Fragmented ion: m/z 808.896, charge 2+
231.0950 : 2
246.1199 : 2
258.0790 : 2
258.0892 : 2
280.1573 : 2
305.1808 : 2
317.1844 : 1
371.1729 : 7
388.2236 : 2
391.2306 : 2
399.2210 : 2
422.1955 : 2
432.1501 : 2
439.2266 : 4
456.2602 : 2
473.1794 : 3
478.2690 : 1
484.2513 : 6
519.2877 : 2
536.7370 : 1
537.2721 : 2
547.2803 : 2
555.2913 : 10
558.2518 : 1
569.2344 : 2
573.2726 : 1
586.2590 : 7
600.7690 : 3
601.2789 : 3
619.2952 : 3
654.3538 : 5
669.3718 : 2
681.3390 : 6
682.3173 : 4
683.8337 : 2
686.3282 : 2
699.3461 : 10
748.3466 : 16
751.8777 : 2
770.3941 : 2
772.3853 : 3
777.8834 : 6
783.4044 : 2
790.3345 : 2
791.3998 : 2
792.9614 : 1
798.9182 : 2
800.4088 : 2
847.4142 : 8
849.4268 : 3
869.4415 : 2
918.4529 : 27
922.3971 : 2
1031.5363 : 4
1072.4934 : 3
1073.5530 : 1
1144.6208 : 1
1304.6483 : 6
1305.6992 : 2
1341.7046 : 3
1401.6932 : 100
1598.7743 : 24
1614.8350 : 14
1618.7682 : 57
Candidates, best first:
1) [Carbamidomethyl]-GTPC[Carbamidomethyl]LIAVEQDATGK (moderate)
Precursor neutral mass: 1615.777 Da
Fragment ions: internal PC[Carbamidomethyl] at 258.0892, y3 at 305.1808, internal PC[Carbamidomethyl]L at 371.1729, b4 at 473.1794, internal PC[Carbamidomethyl]LIA at 555.2913, b5 at 586.2590, y6 at 619.2952, b6-H2O at 681.3390, b6 at 699.3461, y7 at 748.3466, y14^2 at 751.8777, b7 at 770.3941, y8 at 847.4142, b8 at 869.4415, y9 at 918.4529, y10 at 1031.5363, y11 at 1144.6208, y12 at 1304.6483, y13 at 1401.6932

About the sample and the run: Digestion of the proteins employed trypsin.